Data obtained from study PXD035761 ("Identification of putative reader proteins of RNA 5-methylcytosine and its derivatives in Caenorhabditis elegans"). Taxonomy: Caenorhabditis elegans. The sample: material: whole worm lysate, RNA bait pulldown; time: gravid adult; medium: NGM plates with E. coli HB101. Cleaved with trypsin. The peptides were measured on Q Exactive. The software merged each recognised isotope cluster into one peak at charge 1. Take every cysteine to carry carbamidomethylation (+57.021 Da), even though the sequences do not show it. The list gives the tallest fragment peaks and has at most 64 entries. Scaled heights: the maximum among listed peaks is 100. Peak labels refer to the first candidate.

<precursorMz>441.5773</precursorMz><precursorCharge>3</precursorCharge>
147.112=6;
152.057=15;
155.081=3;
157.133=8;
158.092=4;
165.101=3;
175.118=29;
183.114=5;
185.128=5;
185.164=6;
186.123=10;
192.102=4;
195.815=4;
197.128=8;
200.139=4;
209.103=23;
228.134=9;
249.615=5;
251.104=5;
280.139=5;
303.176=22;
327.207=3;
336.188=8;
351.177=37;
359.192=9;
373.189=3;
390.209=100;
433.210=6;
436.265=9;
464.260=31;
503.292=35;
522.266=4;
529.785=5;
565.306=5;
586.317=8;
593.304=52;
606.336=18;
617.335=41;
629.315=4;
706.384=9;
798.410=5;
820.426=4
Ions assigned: int(AL-CO) = 157.133, y1-NH3 = 158.092, y1 = 175.118, int(AL) = 185.128, int(LN-CO) = 200.139, b2 = 209.103, int(LN) = 228.134, b3 = 280.139, y3 = 303.176, b4 = 351.177, y4 = 390.209, a5 = 436.265, b5 = 464.260, y5 = 503.292, a6 = 565.306, b6 = 593.304, y6 = 617.335, b7 = 706.384, b8 = 820.426
Match: HAAALELNISGAR - 0.99
Modifications: none; Chemical formula: C56H95N19O18; Theoretical neutral mass: 1321.7102 Da; Precursor error: -0.1 ppm; Bond coverage: 10 of 12; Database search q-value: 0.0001; Precursor neutral mass: 1321.710 Da